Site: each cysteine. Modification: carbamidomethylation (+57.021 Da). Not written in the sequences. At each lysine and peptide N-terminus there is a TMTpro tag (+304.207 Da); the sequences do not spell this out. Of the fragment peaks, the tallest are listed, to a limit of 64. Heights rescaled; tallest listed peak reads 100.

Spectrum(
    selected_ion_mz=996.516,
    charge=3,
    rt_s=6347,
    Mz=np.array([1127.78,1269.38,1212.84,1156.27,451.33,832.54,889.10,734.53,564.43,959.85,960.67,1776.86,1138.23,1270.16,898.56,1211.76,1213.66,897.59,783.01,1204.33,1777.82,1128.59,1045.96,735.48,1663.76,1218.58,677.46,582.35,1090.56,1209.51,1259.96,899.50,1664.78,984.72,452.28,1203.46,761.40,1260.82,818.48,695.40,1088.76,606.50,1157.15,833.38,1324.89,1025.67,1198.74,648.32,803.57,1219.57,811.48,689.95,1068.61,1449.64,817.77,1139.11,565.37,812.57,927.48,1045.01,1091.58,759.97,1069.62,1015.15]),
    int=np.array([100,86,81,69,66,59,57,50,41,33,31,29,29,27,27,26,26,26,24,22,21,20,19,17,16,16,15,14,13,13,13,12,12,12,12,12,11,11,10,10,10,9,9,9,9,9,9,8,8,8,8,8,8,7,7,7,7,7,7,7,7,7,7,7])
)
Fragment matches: 451.33 (y(1)); 564.43 (y(2)); 677.46 (y(3)); 734.53 (y(4)); 897.59 (y(5)); 1025.67 (y(6)); 1211.76 (y(7)); 606.50 (y(7)^2+); 1324.89 (y(8)); 1204.33 (y(17)^2+); 927.48 (b(5)); 1090.56 (b(6)); 1218.58 (b(7)); 689.95 (b(8)^2+); 1449.64 (b(9)); 783.01 (b(10)^2+); 1663.76 (b(11)); 832.54 (b(11)^2+); 1776.86 (b(12)); 889.10 (b(12)^2+); 1045.96 (b(14)^2+); 1127.78 (b(15)^2+); 1156.27 (b(16)^2+); 1212.84 (b(17)^2+); 1269.38 (b(18)^2+); 452.28 (y(1) iso1); 565.37 (y(2) iso1); 735.48 (y(4) iso1); 1091.58 (b(6) iso1); 1219.57 (b(7) iso1); 1664.78 (b(11) iso1); 1777.82 (b(12) iso1)
Top hit: YLCDAYQCADVIWQYGLLK
ID confidence: almost certain, 99%
Formula: C125[13C]14H209N27[15N]4O37S2; Theoretical neutral mass: 2986.5218 Da; Intensity explained: 69%; Backbone bonds with an ion: 15 of 18; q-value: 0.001; Species: Homo sapiens; Observed mass: 2986.526 Da

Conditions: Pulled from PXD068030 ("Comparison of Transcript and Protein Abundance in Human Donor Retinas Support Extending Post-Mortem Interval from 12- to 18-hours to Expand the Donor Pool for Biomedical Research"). Source species: Homo sapiens. Sample conditions: material: retina (macular punch inferior to fovea); mixed in multiplex: post-mortem interval 12 h and 18 h, 7 donors; fraction: high pH fraction 33% acetonitrile. Protease: trypsin. Precursors were fragmented using CID; instrument: Orbitrap Eclipse. The fragment scans are low resolution (about ±0.5 m/z).